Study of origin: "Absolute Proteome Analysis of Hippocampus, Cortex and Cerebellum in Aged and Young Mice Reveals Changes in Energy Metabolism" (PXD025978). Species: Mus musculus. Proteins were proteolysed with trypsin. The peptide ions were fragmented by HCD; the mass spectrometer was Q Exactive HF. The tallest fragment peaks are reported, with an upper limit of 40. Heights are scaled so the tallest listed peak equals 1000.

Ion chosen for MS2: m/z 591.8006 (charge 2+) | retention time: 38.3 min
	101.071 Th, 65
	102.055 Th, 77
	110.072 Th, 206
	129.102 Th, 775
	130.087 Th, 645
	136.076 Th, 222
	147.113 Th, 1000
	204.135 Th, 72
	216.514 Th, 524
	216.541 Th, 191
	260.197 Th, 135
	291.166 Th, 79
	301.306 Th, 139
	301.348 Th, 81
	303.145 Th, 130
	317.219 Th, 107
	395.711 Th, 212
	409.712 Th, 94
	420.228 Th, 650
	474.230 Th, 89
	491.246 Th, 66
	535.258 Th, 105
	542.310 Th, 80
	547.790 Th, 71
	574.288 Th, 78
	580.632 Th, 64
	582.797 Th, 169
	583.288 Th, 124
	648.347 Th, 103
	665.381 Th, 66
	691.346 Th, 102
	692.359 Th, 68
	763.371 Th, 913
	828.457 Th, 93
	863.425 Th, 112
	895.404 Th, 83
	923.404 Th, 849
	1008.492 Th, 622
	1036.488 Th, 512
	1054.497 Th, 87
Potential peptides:
- YRNTLDCGLK 99%
Mods: none
Formula: C50H83N15O16S
Calculated mass: 1181.5863 Da
Error: +0.3 ppm
Cleavages seen: 7 of 9
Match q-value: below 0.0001
Organism: Mus musculus
Interpreted peaks:
	101.071 Th, 65 ?
	102.055 Th, 77 ?
	110.072 Th, 206 ?
	129.102 Th, 775 y1-H2O
	130.087 Th, 645 y1-NH3
	136.076 Th, 222 imm Y
	147.113 Th, 1000 y1
	204.135 Th, 72 ?
	216.514 Th, 524 ?
	216.541 Th, 191 ?
	260.197 Th, 135 y2
	291.166 Th, 79 ?
	301.306 Th, 139 ?
	301.348 Th, 81 ?
	303.145 Th, 130 b2-NH3
	317.219 Th, 107 y3
	395.711 Th, 212 ?
	409.712 Th, 94 ?
	420.228 Th, 650 y4
	474.230 Th, 89 ?
	491.246 Th, 66 ?
	535.258 Th, 105 b4
	542.310 Th, 80 ?
	547.790 Th, 71 ?
	574.288 Th, 78 ?
	580.632 Th, 64 ?
	582.797 Th, 169 p-H2O++
	583.288 Th, 124 p-NH3++
	648.347 Th, 103 b5
	665.381 Th, 66 ?
	691.346 Th, 102 ?
	692.359 Th, 68 ?
	763.371 Th, 913 b6
	828.457 Th, 93 ?
	863.425 Th, 112 y8
	895.404 Th, 83 a8
	923.404 Th, 849 b8
	1008.492 Th, 622 a9
	1036.488 Th, 512 b9
	1054.497 Th, 87 ?